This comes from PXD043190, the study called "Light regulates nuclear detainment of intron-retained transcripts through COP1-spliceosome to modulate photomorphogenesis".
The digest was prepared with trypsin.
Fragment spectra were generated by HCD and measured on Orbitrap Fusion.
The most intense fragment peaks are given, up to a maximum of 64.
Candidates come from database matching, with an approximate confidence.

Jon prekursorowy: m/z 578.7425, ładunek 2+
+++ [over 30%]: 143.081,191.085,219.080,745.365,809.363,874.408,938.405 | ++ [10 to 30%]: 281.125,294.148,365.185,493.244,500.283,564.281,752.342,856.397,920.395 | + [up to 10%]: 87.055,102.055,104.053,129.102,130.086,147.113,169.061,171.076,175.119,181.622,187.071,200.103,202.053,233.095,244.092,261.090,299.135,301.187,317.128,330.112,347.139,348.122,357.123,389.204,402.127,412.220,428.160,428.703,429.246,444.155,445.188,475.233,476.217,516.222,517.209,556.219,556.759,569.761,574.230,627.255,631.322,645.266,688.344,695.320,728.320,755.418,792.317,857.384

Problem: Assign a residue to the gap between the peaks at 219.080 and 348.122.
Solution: Spacing 129.042 -> glutamate (E), residue mass 129.043.

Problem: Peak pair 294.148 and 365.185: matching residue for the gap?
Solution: Here the gap is 71.037, a match for alanine (A) with its residue mass of 71.037.

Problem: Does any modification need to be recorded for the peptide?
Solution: Yes, modified as follows: oxidation on M10.

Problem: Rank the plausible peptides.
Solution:
* SMEGGMAQAM(ox)K	99%

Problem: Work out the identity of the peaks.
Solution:
mz,ion
102.055,E immonium
104.053,M immonium
129.102,y(1)-H2O
130.086,y(1)-NH3
147.113,y(1)
169.061,EG-H2O internal
187.071,EG internal
191.085,a(2)
200.103,AQ internal
219.080,b(2)
233.095,ME-CO internal
244.092,EGG internal
261.090,ME internal
294.148,y(2)
301.187,y(3)-CH4SO
317.128,GGMA internal
330.112,b(3)-H2O
347.139,QAM(ox) internal
348.122,b(3)
365.185,y(3)
429.246,y(4)-CH4SO
444.155,b(5)-H2O
475.233,y(4)-H2O
476.217,y(4)-NH3
493.244,y(4)
500.283,y(5)-CH4SO
564.281,y(5)
631.322,y(6)-CH4SO
688.344,y(7)-CH4SO
695.320,y(6)
745.365,y(8)-CH4SO
752.342,y(7)
809.363,y(8)
874.408,y(9)-CH4SO
920.395,y(9)-H2O
938.405,y(9)

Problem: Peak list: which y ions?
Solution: y1, y2, y3, y4, y5, y6, y7, y8 and y9.

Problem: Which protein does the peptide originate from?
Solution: Nucleic acid-binding protein (MGN6.19, F4JXC2), residues 307 to 317 (not unique: other genes encoding it, 4).

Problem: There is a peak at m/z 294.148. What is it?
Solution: The peak at m/z 294.148 is y(2): the last 2 residues (MK), charge 1+.